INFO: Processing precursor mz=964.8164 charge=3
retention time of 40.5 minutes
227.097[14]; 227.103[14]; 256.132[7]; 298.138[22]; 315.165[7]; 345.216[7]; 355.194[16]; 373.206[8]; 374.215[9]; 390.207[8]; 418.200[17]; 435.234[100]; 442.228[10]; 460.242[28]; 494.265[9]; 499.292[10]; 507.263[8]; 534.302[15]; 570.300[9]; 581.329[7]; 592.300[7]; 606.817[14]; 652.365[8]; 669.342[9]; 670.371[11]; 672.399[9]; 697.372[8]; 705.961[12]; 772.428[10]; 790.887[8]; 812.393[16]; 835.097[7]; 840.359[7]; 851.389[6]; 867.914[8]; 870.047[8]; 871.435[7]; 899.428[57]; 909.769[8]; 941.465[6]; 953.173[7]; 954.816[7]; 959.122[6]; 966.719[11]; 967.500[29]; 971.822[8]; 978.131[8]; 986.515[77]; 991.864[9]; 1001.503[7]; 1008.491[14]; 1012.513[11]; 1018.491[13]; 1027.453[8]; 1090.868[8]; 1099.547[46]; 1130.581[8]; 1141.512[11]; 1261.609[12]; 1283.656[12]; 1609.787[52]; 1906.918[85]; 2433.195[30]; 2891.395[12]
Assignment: TATVSPITSGAPEAPEANVSLSDYVPYR
Confidence in the match: probable, 90%
Species: Caulobacter vibrioides
Order taken from the database: T1-V4, P6-I7, T8-A11, P12-A14, P15-V19, P26-R28
Fragment assignments: 435.234 is y3 | 534.302 is y4 | 697.372 is y5 | 812.393 is y6 | 899.428 is y7 | 1012.513 is y8 | 1099.547 is y9 | 1609.787 is y14 | 1906.918 is y17 | 2433.195 is y23 | 373.206 is b4 | 460.242 is b5 | 670.371 is b7 | 986.515 is b11 | 1283.656 is b14 | 256.132 is b3-H2O | 355.194 is b4-H2O | 442.228 is b5-H2O | 652.365 is b7-H2O | 345.216 is a4 | 959.122 is precursor-NH3+++ | 227.103 is int. PE | 298.138 is int. APE

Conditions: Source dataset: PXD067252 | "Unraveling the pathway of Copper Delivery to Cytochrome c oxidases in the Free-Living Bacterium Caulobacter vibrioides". Sample origin: Caulobacter vibrioides NA1000. Sample conditions: strain: NA1000; material: whole cells. The digestion used trypsin. Spectra were acquired on timsTOF Pro.